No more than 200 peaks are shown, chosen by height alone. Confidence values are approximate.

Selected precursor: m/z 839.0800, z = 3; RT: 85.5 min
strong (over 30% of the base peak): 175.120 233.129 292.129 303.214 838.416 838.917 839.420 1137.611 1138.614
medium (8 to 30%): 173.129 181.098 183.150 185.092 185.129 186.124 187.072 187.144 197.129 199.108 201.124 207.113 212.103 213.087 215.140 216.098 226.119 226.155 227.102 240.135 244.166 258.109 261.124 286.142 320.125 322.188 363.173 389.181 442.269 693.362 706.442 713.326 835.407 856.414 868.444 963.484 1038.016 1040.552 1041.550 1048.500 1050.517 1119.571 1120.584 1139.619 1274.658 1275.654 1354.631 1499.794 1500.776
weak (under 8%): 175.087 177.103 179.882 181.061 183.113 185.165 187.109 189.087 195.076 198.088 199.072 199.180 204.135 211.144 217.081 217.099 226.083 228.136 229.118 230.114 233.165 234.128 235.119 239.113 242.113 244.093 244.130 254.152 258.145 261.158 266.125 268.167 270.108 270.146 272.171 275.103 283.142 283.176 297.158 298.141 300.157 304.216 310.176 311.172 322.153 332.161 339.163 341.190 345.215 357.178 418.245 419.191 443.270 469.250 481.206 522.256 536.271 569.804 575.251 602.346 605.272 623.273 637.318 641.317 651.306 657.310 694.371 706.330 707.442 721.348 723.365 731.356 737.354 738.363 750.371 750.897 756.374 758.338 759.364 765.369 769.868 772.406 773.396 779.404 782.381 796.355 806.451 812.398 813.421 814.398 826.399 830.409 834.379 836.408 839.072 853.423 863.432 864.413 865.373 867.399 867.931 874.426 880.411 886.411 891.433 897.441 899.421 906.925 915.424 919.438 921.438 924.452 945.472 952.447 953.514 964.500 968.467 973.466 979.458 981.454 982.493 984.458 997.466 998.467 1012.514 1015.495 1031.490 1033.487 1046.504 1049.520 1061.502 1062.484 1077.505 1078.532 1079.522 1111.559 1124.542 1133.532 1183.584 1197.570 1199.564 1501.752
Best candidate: YPYQSFQTPQHPSFLFQDKR as its M+1 isotope - weak; YPYQSFQTPQ(+0.98)HPSFLFQDKR - very weak; YPYQSFQ(+0.98)TPQHPSFLFQDKR - very weak
Organism: Homo sapiens
Observed mass: 2514.218 Da (M+1 peak)
Peak assignments (top candidate): 175.12 = y1+, 233.13 = a2+, 261.12 = b2+, 303.21 = y2+, 304.22 = y2+ 13C, 322.15 = internal HPS, 332.16 = internal PSF, 389.18 = internal PYQ, 418.25 = y3+, 693.36 = y5+, 694.37 = y5+ 13C, 806.45 = y6+, 953.51 = y7+, 973.47 = y16-NH3++, 1040.55 = y8+, 1041.55 = y8+ 13C, 1137.61 = y9+, 1138.61 = y9+ 13C, 1139.62 = y9+ 13C2, 1274.66 = y10+, 1275.65 = y10+ 13C, 1499.79 = y12+

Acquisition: The sample derives from Homo sapiens. Conditions of this sample: material: lymph node metastasis tissue; clinical group: metastatic melanoma; extract: tryptic peptides, SCX fractionated; method: nano-LC C18, Q Exactive top10 DDA; fraction: SCX fraction 500 mM KCl. Precursors were fragmented using HCD.